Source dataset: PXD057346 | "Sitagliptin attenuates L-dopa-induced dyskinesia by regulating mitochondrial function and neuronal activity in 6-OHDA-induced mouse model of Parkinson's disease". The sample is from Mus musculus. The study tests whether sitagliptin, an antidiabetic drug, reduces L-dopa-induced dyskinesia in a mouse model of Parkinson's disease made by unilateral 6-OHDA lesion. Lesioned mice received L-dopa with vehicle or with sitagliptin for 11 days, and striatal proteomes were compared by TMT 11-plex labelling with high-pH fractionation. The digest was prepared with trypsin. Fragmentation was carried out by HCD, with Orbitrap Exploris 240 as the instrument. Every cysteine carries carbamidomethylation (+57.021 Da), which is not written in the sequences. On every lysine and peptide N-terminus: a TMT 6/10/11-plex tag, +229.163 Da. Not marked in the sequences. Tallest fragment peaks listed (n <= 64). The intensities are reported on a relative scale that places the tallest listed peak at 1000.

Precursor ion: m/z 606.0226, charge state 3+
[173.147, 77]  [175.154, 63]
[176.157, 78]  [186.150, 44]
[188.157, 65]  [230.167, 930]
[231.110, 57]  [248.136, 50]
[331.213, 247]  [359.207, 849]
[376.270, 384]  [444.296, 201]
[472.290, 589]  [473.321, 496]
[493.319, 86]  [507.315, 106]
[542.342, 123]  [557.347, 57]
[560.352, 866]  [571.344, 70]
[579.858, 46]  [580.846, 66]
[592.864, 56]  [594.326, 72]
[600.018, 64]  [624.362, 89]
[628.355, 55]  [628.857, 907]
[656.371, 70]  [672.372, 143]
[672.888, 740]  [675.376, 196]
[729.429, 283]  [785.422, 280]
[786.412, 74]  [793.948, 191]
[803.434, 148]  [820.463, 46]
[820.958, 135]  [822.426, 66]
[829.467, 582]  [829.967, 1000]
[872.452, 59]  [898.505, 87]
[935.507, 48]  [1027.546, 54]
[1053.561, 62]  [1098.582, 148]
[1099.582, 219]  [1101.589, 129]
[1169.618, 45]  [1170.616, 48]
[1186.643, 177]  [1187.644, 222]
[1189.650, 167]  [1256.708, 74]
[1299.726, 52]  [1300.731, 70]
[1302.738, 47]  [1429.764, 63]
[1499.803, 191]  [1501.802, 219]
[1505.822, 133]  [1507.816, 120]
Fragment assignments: 230.167 (whole tag) | 331.213 (a1) | 359.207 (b1) | 376.270 (y1) | 444.296 (a2) | 472.290 (b2) | 473.321 (y2) | 507.315 (b5²⁺) | 542.342 (y3-H2O) | 560.352 (y3) | 571.344 (b6²⁺) | 580.846 (y6²⁺) | 600.018 (precursor-H2O³⁺) | 624.362 (y7²⁺) | 628.857 (b7²⁺) | 656.371 (b4) | 672.372 (b8²⁺) | 672.888 (y8²⁺) | 675.376 (y4) | 729.429 (y9²⁺) | 785.422 (y5-H2O) | 786.412 (y5-NH3) | 803.434 (y5) | 872.452 (PSKQDS internal) | 1256.708 (b7)
Assignment: ELPSKQDSPK 0.99
Modified residues: only the fixed ones | Formula: C72[13C]12H141N16[15N]3O24 | Calculated mass: 1815.0710 Da | Precursor error: -13.8 ppm | Backbone bonds with an ion: 9 of 9 | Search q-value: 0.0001 | Protein: Protein piccolo (Pclo, Q9QYX7) | Protein's organism: Mus musculus | Precursor neutral mass: 1815.046 Da | Order not fixed by the main ion series: none